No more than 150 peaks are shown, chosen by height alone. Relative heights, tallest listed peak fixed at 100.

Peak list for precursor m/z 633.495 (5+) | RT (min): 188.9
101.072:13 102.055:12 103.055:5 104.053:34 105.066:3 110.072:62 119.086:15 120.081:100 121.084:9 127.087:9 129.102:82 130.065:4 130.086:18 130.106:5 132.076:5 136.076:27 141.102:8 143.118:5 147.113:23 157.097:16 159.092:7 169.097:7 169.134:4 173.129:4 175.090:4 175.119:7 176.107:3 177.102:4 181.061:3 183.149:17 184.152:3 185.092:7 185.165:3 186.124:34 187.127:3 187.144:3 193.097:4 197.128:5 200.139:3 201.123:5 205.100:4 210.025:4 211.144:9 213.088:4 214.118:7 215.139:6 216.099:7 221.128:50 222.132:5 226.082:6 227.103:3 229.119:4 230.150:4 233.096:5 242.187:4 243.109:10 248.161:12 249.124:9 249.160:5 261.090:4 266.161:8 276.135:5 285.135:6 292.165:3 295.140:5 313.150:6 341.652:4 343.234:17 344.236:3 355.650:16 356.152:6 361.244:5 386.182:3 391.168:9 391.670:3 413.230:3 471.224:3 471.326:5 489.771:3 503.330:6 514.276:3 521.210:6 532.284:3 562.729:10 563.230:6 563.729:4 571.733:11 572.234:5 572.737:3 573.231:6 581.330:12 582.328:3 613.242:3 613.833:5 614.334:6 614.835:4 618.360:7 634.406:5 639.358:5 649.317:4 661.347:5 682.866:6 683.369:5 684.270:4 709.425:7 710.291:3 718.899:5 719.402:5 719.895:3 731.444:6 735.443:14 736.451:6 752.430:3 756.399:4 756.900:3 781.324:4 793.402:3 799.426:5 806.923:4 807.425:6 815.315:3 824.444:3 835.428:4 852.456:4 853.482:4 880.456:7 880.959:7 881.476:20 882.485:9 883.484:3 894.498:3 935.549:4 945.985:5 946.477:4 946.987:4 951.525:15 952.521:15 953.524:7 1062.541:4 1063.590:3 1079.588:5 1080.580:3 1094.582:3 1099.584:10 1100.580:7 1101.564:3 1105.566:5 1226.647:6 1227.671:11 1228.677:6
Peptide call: PSQMEHAMETMMFTFHKFAGDKGYLTK [99%]
Modified residues: none; Elemental formula: C141H211N35O40S4; Calculated mass: 3162.4435 Da; Bond coverage: 22 of 26; Protein match: Protein S100-A10 (S100A10, P60903); Position in protein: 2-28; Species: Homo sapiens; Neutral mass: 3162.439 Da
Fragment matches: immonium Q 101.072, immonium E 102.055, immonium M 104.053, immonium H 110.072, immonium F 120.081, immonium F isotope 121.084, y1-H2O+ 129.102, y1-NH3+ 130.086, y1-H2O+ isotope 130.106, immonium Y 136.076, y1+ 147.113, a2+ 157.097, b2+ 185.092, internal-KG 186.124, internal-KG isotope 187.127, internal-LT-CO 187.144, internal-LT-H2O 197.128, internal-TM-CO 205.100, internal-LT 215.139, internal-SQ 216.099, internal-FT-CO 221.128, internal-FT-CO isotope 222.132, y2-H2O+ 230.150, internal-TM 233.096, y2+ 248.161, internal-FT 249.124, internal-ME 261.090, internal-HK 266.161, internal-FAG 276.135, internal-FH 285.135, b3-H2O+ 295.140, b3+ 313.150, y3-H2O+ 343.234, y3-H2O+ isotope 344.236, b6++ 355.650, b6++ isotope 356.152, y3+ 361.244, internal-TFH 386.182, b7++ 391.168, b7++ isotope 391.670, internal-FHK 413.230, internal-TFHK 514.276, b9++ 521.210, b10-H2O++ 562.729, b10-H2O++ isotope 563.230, b10-H2O++ 2nd isotope 563.729, b10++ 571.733, b10++ isotope 572.234, b10++ 2nd isotope 572.737, b5+ 573.231, y5+ 581.330, y5+ isotope 582.328, y11++ 614.334, y11++ isotope 614.835, y12++ 682.866, y12++ isotope 683.369, y6+ 709.425, b6+ 710.291, y13++ 756.399, y13++ isotope 756.900, b7+ 781.324, y14++ 806.923, y7-NH3+ 807.425, y7+ 824.444, y15++ 880.456, y15++ isotope 880.959, y8+ 881.476, y8+ isotope 882.485, y8+ 2nd isotope 883.484, y16++ 945.985, y9+ 952.521, y9+ isotope 953.524, y10+ 1099.584, y10+ isotope 1100.580, y11+ 1227.671, y11+ isotope 1228.677

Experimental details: Organism: Homo sapiens. Sample details: material: peripheral blood mononuclear cells; treatment: inflammatory stimulation plus dexamethasone; extract: nuclear proteins; method: Q Exactive LC-MS/MS. Proteins were subjected to digestion with trypsin. Method used for fragmentation: HCD.